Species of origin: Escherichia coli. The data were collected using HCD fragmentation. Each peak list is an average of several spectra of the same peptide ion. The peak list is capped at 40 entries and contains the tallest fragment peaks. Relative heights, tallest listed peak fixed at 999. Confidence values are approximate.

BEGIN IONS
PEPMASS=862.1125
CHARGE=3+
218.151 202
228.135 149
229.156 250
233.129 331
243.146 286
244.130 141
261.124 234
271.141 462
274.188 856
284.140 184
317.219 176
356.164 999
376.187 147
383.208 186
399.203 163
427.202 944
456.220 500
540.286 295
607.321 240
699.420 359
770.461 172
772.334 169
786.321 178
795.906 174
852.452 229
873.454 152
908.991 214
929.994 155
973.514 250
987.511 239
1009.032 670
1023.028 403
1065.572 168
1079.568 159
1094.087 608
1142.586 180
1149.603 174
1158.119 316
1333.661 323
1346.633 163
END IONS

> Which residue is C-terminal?
K, lysine.

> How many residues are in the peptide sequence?
Its length is 23 residues.

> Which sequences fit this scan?
E(-18.01)IMALADLANRYVDEQAPWVVAK
How sure: 99%

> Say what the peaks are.
y2 218.151 | y3 317.219 | y6 699.420 | y7 770.461 | y10 1142.586 | y15^2 873.454 | y16^2 929.994 | y17^2 987.511 | y18^2 1023.028 | y19^2 1079.568 | b3 356.164 | b4 427.202 | b5 540.286 | a4 399.203 | internal PWV 383.208

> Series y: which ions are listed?
y2, y3, y6, y7, y10, y15, y16, y17, y18 and y19.

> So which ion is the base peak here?
mz=356.164; ion=b3; description=the first 3 residues (EIM), charge 1+